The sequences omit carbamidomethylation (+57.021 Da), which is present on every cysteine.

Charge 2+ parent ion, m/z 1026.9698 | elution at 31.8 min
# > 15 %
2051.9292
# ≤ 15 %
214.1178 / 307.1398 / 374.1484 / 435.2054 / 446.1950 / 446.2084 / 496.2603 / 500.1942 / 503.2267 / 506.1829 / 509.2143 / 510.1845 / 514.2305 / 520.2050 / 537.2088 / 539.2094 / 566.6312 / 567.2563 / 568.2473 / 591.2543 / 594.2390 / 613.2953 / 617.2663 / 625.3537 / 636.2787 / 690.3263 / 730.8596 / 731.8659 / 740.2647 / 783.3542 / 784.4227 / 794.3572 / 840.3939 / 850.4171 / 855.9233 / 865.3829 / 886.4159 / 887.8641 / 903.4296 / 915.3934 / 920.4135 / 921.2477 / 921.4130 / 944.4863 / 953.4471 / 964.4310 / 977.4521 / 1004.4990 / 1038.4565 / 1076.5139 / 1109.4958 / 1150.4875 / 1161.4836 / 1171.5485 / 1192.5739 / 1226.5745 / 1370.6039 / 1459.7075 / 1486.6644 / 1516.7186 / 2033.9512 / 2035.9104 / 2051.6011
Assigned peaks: 214.1178 b2, 307.1398 y2, 374.1484 b3, 509.2143 a4, 537.2088 b4, 567.2563 y4, 594.2390 b5, 636.2787 y5-H2O, 840.3939 y15^2, 865.3829 y7, 886.4159 b8-NH3, 903.4296 b8, 920.4135 y16^2, 1150.4875 y10, 1459.7075 y13, 1486.6644 b14, 1516.7186 y14
Assignment: NVCYGPLVNGNPNSPYCK
Confidence: 90%
Other possibilities: nothing close
Mods: only the fixed ones | Elemental formula: C88H133N25O28S2 | Mass error: +2.8 ppm | Matched intensity: 27% | Backbone bonds with an ion: 8 of 17 | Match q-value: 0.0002 | Source protein: TonB-dependent receptor (CCNA_02910, A0A0H3CBS1) | Position in protein: 765-782

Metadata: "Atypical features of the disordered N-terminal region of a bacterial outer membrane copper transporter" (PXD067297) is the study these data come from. The sample was obtained from Caulobacter vibrioides NA1000. Recorded for this sample: strain: NA1000; medium: PYE. Protease used: trypsin. These spectra were measured on timsTOF Pro.